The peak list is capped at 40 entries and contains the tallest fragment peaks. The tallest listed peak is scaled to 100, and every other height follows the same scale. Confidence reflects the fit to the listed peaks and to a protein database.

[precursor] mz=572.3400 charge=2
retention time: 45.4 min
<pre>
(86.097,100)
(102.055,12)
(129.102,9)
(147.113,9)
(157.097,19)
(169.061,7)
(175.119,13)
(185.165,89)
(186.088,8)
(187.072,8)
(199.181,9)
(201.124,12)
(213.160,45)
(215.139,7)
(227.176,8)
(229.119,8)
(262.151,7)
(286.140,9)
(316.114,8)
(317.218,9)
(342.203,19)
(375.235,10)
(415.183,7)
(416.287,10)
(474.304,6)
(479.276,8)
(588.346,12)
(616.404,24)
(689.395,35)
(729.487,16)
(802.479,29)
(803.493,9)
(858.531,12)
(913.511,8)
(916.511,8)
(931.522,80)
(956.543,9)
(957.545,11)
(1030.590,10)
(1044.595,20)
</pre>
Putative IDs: {"IVELTNVLSR": "very high, 99%"}
Modified residues: none; Molecular formula: C50H90N14O16; Error: -0.4 ppm; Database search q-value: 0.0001; Source protein: Slr1648 protein (slr1648, P74370); Observed mass: 1142.665 Da; Order not shown by the fragments: none
Fragment annotation: 175.119 y1; 262.151 y2; 375.235 y3; 474.304 y4; 588.346 y5; 689.395 y6; 802.479 y7; 931.522 y8; 1030.590 y9; 213.160 b2; 342.203 b3; 913.511 y8-H2O; 185.165 a2; 201.124 int(LS); 215.139 int(LT); 229.119 int(VE); 86.097 immonium L/I; 102.055 immonium E
Further peaks fit a co-eluting peptide: VGEEISIVGIK (2+, m/z 572.34): 147.113 y1; 157.097 b2; 286.140 b3; 317.218 y3; 415.183 b4; 416.287 y4; 616.404 y6; 729.487 y7; 858.531 y8; 1044.595 y10

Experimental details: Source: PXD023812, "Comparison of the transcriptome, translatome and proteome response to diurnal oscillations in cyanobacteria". Sample species: Synechocystis sp. PCC 6803 substr. GT-I. Sample details: strain: PCC 6803 substrain GT-I; material: cells; medium: BG-11; setting: turbidostat photobioreactor, artificial day-night light regime, 7% CO2. The peptides come from proteins digested with trypsin. For these measurements the instrument was Q Exactive HF and fragmentation was done by HCD.